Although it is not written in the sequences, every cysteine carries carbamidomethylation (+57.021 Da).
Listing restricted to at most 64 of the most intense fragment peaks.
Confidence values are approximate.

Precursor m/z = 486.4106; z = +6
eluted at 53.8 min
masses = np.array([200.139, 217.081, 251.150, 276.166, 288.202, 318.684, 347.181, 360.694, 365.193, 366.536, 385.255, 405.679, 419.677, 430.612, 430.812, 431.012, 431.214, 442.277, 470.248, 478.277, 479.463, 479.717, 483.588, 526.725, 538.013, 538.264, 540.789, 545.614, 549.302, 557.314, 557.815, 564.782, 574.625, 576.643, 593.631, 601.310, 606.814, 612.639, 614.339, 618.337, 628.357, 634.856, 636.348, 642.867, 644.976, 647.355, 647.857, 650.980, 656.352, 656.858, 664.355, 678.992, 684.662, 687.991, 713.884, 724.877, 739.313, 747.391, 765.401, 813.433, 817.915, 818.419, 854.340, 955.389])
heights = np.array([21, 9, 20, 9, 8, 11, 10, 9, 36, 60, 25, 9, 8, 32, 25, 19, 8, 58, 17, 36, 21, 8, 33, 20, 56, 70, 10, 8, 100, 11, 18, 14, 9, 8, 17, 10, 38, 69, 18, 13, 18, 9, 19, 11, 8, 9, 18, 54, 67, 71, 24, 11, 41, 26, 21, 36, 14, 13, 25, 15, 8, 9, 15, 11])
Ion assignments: 549.30 -> y9++ | 656.86 -> y11++ isotope | 612.64 -> y16+++ | 656.35 -> y11++ | 366.54 -> y9+++ | 650.98 -> y17+++ | 684.66 -> y18+++ | 606.81 -> y10++ | 365.19 -> b3+ | 724.88 -> y12++ | 478.28 -> b4+ | 483.59 -> y12+++ | 765.40 -> b6+ | 664.36 -> b5+ | 200.14 -> a2+ | 251.15 -> int IH | 593.63 -> y15+++ | 470.25 -> y4+ | 813.43 -> y7+ | 747.39 -> b6-H2O+ | 347.18 -> b3-H2O+ | 540.79 -> y9-NH3++ | 818.42 -> y13++ isotope | 217.08 -> int TD | 574.63 -> y14+++ | 276.17 -> y2+ | 817.92 -> y13++ | 545.61 -> y13+++
Candidate: NIHLWTPTDGGSWHVDQRPFVGHTR (confidence 99%)
Calculated mass: 2912.4219 Da; Share of listed intensity explained: 56%; Backbone bonds with an ion: 17 of 24; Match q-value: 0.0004; Organism: Homo sapiens; Precursor neutral mass: 2912.420 Da

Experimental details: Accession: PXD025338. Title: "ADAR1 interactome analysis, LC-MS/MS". The sample derives from Homo sapiens. The study examines how the E3 ubiquitin ligase SMURF2 regulates the RNA editing enzyme ADAR1p110 and its protein-protein interactions. Tagged ADAR1p110 or MYC-tagged proteins were immunoprecipitated from transduced HEK-293T cells and the co-purified proteins were identified by LC-MS/MS. Sample details: strain: HEK-293T; material: cells. The proteins had been digested by trypsin. Acquired on Q Exactive with HCD.